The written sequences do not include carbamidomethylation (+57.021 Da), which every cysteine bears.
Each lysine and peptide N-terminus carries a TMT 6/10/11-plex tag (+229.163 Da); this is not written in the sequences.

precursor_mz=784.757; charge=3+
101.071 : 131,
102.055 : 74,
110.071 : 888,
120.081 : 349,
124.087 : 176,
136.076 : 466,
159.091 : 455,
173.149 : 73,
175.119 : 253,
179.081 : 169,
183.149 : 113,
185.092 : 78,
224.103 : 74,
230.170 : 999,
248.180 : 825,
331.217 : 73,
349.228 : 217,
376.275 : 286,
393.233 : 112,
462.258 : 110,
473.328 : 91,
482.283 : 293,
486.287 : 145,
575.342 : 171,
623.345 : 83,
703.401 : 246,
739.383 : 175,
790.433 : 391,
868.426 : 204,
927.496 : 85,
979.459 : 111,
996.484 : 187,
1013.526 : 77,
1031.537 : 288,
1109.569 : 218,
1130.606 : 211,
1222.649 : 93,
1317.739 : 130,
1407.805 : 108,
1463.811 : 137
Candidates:
1. TMIQSPSGVILQEAADVHAR (99%)
PTMs: only the fixed ones
Chemical formula: C98[13C]4H171N28[15N]O32S
Theoretical neutral mass: 2351.2470 Da
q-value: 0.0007
Species: Homo sapiens
Ion assignments: tag ion at 230.170, immonium H at 110.071, b(5) at 790.433, y(4) at 482.283, b(8) at 1031.537, y(1) at 175.119, b(4) at 703.401, y(10) at 1109.569, b(9) at 1130.606, y(8) at 868.426, y(9) at 996.484, y(7) at 739.383, b(3) at 575.342, immonium Q at 101.071, y(9)-NH3 at 979.459, b(2) at 462.258, y(11) at 1222.649, int(SP) at 185.092, b(8)-H2O at 1013.526, immonium E at 102.055, b(1) at 331.217

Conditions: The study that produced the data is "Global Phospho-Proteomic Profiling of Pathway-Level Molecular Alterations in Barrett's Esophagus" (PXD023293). Sample: Homo sapiens. Proteolysis was carried out with trypsin. Mass spectrometer used: Q Exactive HF-X. Charge deconvolution was applied to those fragments whose charge was readable.